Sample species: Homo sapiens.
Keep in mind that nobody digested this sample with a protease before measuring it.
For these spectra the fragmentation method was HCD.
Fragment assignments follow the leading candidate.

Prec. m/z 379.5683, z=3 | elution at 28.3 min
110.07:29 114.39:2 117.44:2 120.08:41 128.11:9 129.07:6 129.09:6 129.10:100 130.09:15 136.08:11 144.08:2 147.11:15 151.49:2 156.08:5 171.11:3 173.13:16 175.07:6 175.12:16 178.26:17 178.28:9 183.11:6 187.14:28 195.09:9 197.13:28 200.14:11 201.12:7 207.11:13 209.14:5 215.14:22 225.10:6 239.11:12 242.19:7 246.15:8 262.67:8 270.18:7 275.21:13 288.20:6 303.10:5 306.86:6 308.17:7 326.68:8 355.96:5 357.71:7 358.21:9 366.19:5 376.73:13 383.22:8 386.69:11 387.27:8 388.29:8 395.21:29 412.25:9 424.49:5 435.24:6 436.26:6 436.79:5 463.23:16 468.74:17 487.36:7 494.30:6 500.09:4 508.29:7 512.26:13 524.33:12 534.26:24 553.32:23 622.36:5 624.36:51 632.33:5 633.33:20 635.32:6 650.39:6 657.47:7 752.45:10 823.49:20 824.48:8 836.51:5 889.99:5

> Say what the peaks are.
175.12: y1
246.15: y2
383.22: y3
553.32: y5
624.36: y6
752.45: y7
376.73: y7++
823.49: y8
412.25: y8++
201.12: b2
366.19: y3-NH3
183.11: b2-H2O
173.13: a2
308.17: GIH internal
110.07: immonium H

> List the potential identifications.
{"VTIAKAGIHAR": "99%"}

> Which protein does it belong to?
DNA replication licensing factor MCM3 (MCM3, P25205), residues 431 to 441.

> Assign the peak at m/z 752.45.
Ion: y7. m/z: 752.45. Corresponds to the last 7 residues (KAGIHAR), charge 1+.

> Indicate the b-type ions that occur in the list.
b2.